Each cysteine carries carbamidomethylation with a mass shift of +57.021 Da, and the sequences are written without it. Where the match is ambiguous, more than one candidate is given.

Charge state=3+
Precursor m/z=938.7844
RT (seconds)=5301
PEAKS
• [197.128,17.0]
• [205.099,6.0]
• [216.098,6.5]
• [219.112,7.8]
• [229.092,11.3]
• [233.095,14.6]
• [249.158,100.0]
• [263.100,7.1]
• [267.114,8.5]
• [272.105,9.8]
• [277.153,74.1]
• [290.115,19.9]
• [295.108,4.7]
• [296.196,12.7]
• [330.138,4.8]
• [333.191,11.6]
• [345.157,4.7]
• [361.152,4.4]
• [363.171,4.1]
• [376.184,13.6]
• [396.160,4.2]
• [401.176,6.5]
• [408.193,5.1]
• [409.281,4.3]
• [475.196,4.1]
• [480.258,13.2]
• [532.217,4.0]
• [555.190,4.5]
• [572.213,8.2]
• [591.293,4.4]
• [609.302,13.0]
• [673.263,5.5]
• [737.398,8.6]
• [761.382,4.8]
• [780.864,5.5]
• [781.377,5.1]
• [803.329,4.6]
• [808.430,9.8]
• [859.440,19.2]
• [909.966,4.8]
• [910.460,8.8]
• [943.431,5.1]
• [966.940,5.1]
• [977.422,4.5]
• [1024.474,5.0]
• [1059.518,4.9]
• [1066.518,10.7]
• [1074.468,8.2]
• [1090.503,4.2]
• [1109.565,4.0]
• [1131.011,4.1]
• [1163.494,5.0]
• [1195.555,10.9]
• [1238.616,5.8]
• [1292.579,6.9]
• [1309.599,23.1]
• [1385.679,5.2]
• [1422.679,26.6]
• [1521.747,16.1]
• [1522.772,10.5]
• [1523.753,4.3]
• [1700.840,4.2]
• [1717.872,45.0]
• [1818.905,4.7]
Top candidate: IYMTGMANNTPVVLNEEEAKEFWK - 0.99
Formula: C126H192N30O39S2
Theoretical neutral mass: 2813.3404 Da
Bond coverage: 15 of 23
From protein: Uncharacterized protein (NITMOv2_0320, A0A0K2G727)
Residues: 32-55
Neutral mass: 2813.331 Da
Order not fixed by the main ion series: I1-Y2, T4-M6, A7-N9, P11-V12, W23-K24
Assignments:
m/z 249.158: a2
m/z 277.153: b2
m/z 1717.872: y14
m/z 1422.679: y11
m/z 1309.599: y10
m/z 290.115: int(MTG)
m/z 859.440: y14^2
m/z 197.128: int(PV)
m/z 1521.747: y12
m/z 233.095: int(MT)
m/z 480.258: y3
m/z 609.302: y4
m/z 296.196: int(PVV)
m/z 333.191: y2
m/z 229.092: int(NN)
m/z 1195.555: y9
m/z 1066.518: y8
m/z 272.105: int(MTG-H2O)
m/z 808.430: y6
m/z 910.460: y15^2 iso1
m/z 737.398: y5
m/z 267.114: int(YM-CO)
m/z 1292.579: y10-NH3
m/z 216.098: int(NT)
m/z 401.176: int(ANNT)
m/z 205.099: int(MT-CO)
m/z 408.193: b3
m/z 1059.518: y18^2
m/z 761.382: y12^2
m/z 330.138: int(NNT)
m/z 909.966: y15^2
m/z 1818.905: y15
m/z 295.108: int(YM)
m/z 361.152: int(TGMA)
m/z 591.293: y4-H2O
m/z 409.281: int(PVVL)
m/z 1700.840: y14-NH3
m/z 396.160: int(YMT)

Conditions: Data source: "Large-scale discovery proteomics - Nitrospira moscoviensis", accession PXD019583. The sample comes from Nitrospira moscoviensis. Recorded for this sample: run type: fraction series; strain: M-1; genome: NZ_CP011801.1; material: cells; medium: NOB mineral salts medium with nitrite; setting: membrane bioreactor, steady state; extract: soluble protein fraction, high pH reversed-phase fractionated; fraction: high pH fraction 6. The protease here was trypsin. The measurements were made on Q Exactive.